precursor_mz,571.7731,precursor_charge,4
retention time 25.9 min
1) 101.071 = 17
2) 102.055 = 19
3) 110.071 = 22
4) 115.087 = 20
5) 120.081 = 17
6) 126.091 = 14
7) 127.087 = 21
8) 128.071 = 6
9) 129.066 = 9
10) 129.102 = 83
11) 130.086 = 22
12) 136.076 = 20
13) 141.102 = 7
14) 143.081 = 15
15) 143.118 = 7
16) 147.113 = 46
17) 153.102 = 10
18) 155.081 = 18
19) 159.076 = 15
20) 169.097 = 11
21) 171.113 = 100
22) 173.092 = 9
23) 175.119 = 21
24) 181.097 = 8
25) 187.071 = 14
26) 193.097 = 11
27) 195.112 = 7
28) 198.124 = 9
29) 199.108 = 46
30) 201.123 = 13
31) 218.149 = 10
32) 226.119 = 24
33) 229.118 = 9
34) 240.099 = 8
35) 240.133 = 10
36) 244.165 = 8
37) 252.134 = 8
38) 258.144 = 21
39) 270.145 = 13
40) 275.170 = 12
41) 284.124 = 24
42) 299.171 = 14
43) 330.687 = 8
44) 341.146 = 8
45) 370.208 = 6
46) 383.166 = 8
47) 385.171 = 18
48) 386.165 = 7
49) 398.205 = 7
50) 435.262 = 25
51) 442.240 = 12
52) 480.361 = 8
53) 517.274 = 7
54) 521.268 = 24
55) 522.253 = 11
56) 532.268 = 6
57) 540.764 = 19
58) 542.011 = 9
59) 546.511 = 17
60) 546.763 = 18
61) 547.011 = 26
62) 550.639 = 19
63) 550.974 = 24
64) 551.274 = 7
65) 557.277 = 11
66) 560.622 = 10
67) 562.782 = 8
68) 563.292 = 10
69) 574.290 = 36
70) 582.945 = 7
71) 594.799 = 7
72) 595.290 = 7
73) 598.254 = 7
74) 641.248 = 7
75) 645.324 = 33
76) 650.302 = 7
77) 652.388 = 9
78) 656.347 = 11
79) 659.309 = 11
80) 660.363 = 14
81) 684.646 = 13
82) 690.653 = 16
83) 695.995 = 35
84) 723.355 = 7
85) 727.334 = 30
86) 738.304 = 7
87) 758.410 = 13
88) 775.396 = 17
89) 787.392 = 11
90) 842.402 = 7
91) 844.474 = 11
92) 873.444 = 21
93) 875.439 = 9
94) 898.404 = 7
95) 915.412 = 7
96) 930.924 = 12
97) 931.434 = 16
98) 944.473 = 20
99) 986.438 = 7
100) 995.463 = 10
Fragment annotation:
171.11,a(2)
129.10,y(1)-H2O
147.11,y(1)
199.11,b(2)
696.00,y(18)+++
547.01,y(19)++++ 2nd isotope
130.09,y(1)-NH3
258.14,y(2)-NH3
102.06,Imm-E
546.76,y(19)++++ isotope
101.07,Imm-Q
546.51,y(19)++++
775.40,y(6)
931.43,y(16)++ isotope
660.36,y(5)
275.17,y(2)
930.92,y(16)++
659.31,y(11)++
181.10,b(2)-H2O
341.15,int. PQD
330.69,y(5)++
650.30,y(11)-H2O++
986.44,y(17)-NH3++
594.80,y(10)++
386.17,int. QEQ
723.36,y(12)++
641.25,int. PQDNAD
532.27,y(4)
Peptide: TPPQDNADKEAENVDKQEQK - almost certain
Monoisotopic mass: 2283.0615 Da
Explained intensity: 39%
Bonds covered: 11 of 19
From protein: Regulator of chromosome condensation (Rcc1, P25171)
Protein's organism: Drosophila melanogaster
Precursor neutral mass: 2283.063 Da
Residues whose order the peaks leave open: P3-Q4, D5-D8, A11-V14, Q17-E18

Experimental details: The sample was obtained from Drosophila melanogaster. Peptides were generated by digestion with trypsin. Instrument: Q Exactive, HCD.